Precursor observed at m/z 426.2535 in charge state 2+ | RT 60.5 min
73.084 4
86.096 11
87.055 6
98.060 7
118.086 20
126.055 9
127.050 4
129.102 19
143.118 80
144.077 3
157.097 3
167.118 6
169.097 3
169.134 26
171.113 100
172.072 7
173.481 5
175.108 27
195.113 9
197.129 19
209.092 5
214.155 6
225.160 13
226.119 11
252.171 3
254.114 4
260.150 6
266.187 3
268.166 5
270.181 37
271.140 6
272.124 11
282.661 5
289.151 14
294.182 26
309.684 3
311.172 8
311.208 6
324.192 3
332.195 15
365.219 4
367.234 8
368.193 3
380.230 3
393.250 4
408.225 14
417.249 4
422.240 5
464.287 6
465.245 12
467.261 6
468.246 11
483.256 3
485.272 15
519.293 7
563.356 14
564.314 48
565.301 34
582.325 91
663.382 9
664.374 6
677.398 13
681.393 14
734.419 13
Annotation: 118.09 y1+ +V, 175.11 y2+ +G, 289.15 y3+ +N, 485.27 y5+ +PV, 582.33 y6+ +P, 681.39 y7+ +V, 171.11 b2+ +AV, 270.18 b3+ +V, 367.23 b4+ +P, 464.29 b5+ +P, 563.36 b6+ +V, 677.40 b7+ +N, 734.42 b8+ +G, 157.10 y2-H2O+, 271.14 y3-H2O+, 272.12 y3-NH3+, 468.25 y5-NH3+, 565.30 y6-NH3+, 252.17 b3-H2O+, 143.12 a2+, 417.25 precursor-H2O++, 144.08 int(NG-CO), 167.12 int(PP-CO), 169.13 int(VP-CO), 172.07 int(NG), 195.11 int(PP), 197.13 int(VP), 294.18 int(VPP), 311.17 int(PVN), 368.19 int(PVNG), 393.25 int(VVPP), 408.23 int(PPVN), 465.25 int(PPVNG), 87.06 Imm-N
Candidate peptides:
* AVVPPVNGV | 99%
Intensity explained: 74%; Bonds covered: 7 of 8; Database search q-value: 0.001; Observed mass: 850.492 Da; Stretches of unproven order: A1-V2

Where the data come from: The specimen is from Homo sapiens. Experimental condition: run type: fraction series; strain: SK-N-MC expressing HLA-A*02:01; material: cells; health: Ewing sarcoma; treatment: interferon gamma; dose: 100 IU/mL; time: 24 h; extract: HLA class I peptides (bb7.2 immunoprecipitation); fraction: 5. The analysis was done without digesting the sample with a protease. The instrument was Orbitrap Fusion, and the fragmentation method was HCD.